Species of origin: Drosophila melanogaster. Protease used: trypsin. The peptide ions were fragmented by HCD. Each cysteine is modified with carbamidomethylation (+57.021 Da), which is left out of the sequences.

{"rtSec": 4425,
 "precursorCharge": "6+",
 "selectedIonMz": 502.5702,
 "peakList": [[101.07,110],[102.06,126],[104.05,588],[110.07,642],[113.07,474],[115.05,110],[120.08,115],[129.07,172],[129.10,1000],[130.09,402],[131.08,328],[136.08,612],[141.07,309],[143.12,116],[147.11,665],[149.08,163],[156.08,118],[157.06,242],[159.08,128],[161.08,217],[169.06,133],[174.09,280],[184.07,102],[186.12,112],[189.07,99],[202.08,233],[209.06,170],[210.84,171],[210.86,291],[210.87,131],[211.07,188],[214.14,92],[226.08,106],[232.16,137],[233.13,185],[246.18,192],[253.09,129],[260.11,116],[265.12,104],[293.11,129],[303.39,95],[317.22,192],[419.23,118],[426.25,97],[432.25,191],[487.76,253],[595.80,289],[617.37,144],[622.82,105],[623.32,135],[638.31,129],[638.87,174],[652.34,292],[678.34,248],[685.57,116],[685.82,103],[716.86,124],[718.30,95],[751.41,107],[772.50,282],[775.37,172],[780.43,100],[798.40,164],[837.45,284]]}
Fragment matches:
147.11: y1
246.18: y2
317.22: y3
432.25: y4
617.37: y6
780.43: y7
837.45: y8
419.23: y8^2
487.76: y9^2
595.80: y11^2
652.34: y12^2
716.86: y13^2
798.40: y14^2
202.08: b2
129.10: y1-H2O
130.09: y1-NH3
184.07: b2-H2O
174.09: a2
129.07: AG internal
131.08: SA-CO internal
141.07: SA-H2O internal
159.08: SA internal
161.08: GM-CO internal
186.12: GK internal
189.07: GM internal
253.09: DH internal
260.11: AGM internal
265.12: YE-CO internal
293.11: YE internal
101.07: immonium Q
102.06: immonium E
104.05: immonium M
110.07: immonium H
136.08: immonium Y
Leading candidate: NSAGMDEHGKPYQYEITDHGYGKDAVK
Posterior probability: 99%
PTMs: none
Formula: C130H192N36O45S
Calculated monoisotopic mass: 3009.3563 Da
Precursor error: +7.0 ppm
Explained intensity: 65%
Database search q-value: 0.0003